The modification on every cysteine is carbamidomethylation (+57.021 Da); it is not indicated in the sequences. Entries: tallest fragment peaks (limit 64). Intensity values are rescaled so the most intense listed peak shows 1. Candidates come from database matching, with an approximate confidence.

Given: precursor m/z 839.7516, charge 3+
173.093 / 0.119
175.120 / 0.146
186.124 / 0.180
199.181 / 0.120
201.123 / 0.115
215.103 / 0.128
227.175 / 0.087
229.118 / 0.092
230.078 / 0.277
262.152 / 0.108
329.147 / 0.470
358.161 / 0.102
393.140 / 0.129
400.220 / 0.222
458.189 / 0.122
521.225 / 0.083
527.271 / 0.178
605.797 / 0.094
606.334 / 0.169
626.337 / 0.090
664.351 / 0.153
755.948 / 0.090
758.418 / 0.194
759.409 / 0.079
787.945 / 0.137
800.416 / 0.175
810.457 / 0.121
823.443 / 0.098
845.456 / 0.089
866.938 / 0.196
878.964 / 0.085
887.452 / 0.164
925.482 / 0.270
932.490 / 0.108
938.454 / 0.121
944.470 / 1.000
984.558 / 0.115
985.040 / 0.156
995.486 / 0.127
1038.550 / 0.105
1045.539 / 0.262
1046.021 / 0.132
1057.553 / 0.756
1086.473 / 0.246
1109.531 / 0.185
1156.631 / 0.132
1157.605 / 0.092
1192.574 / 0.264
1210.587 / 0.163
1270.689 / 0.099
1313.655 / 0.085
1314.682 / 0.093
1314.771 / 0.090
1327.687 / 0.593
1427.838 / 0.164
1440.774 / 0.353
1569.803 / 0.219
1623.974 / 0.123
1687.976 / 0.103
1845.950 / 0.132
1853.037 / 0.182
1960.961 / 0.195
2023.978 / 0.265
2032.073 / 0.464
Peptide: VDNVEDLYEIGNVLGSGHFGQVR [0.99]
PTMs: none; Chemical formula: C110H169N31O37; Calculated mass: 2516.2296 Da; Mass error: +1.4 ppm; Backbone bonds with an ion: 17 of 22; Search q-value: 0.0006; From protein: Death-associated protein kinase 2 (si:dkey-240h12.4, A0A8M9PBF2); Protein positions: 6-28; Precursor neutral mass: 2516.233 Da
Peak assignments: y9 (944.470), y10 (1057.553), y13 (1327.687), b3 (329.147), y14 (1440.774), int. DN (230.078), y19²⁺ (1045.539), y15 (1569.803), y16²⁺ (866.938), y18 (1960.961), y7 (800.416), y5 (606.334), y8 (887.452), y13²⁺ (664.351), y1 (175.120), y11 (1156.631), y17 (1845.950), b2 (215.103), int. DNVE (458.189), int. VE-CO (201.123), int. EDL (358.161), y12 (1270.689), int. VE (229.118), int. EDLY (521.225)

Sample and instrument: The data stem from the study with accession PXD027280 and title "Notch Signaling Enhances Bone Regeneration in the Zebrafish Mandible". The origin of the sample is Danio rerio. The sample: material: regenerating mandible tissue. Digestion protease: trypsin. The mass spectrometer used for acquisition was Q Exactive HF. The software merged each recognised isotope cluster into one peak at charge 1.